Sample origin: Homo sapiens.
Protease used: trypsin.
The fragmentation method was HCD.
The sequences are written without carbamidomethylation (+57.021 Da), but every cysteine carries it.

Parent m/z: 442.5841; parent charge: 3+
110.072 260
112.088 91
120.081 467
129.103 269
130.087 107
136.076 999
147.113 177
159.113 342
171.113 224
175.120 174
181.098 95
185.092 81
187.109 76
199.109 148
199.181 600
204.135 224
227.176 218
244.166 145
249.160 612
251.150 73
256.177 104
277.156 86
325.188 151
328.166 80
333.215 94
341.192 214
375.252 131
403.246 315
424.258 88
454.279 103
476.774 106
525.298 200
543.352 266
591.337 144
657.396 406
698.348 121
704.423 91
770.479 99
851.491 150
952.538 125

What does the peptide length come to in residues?
Its length is 11 residues.

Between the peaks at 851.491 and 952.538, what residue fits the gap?
The observed gap, 101.047, agrees with the residue mass of threonine (T), 101.048.

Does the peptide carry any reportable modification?
No, nothing to report.

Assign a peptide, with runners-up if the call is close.
IYPTFLHLHGK
Reliability: very strong

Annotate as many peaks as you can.
imm. H 110.072
imm. F 120.081
y1-H2O 129.103
y1-NH3 130.087
imm. Y 136.076
y1 147.113
int. PT-CO 171.113
int. PT-H2O 181.098
y2-NH3 187.109
int. PT 199.109
y2 204.135
a2 249.160
int. LH 251.150
b2 277.156
y3 341.192
y4 454.279
y8 2+ 476.774
y9 2+ 525.298
y5 591.337
y6 704.423
y7 851.491
y8 952.538

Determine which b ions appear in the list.
b2.